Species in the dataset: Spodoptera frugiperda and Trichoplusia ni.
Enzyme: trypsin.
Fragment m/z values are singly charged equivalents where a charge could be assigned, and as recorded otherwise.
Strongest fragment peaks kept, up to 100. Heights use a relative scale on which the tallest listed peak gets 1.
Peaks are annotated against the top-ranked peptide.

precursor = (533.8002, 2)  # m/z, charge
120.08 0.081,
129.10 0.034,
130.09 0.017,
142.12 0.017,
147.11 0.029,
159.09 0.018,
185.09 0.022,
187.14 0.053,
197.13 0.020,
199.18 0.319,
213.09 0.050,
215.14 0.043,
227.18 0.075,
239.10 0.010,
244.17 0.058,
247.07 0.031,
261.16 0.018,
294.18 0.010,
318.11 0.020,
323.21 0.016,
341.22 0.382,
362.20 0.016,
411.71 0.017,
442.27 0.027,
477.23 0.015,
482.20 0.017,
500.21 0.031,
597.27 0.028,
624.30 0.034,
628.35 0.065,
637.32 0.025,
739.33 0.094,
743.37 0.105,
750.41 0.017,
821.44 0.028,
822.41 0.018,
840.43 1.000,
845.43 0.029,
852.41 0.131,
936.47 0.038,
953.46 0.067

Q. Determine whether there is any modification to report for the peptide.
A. No modifications to list.

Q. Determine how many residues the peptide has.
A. Number of residues: 9.

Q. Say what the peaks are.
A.
mz,ion
147.11,y1
244.17,y2
341.22,y3
442.27,y4
628.35,y5
743.37,y6
840.43,y7
227.18,b2
129.10,y1-H2O
130.09,y1-NH3
323.21,y3-H2O
822.41,y7-H2O
411.71,y7-H2O(2+)
199.18,a2
185.09,int. PD-CO
213.09,int. PD
500.21,int. PDWT
597.27,int. PDWTP
159.09,W immonium

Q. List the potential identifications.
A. IIPDWTPPK
Confidence: firm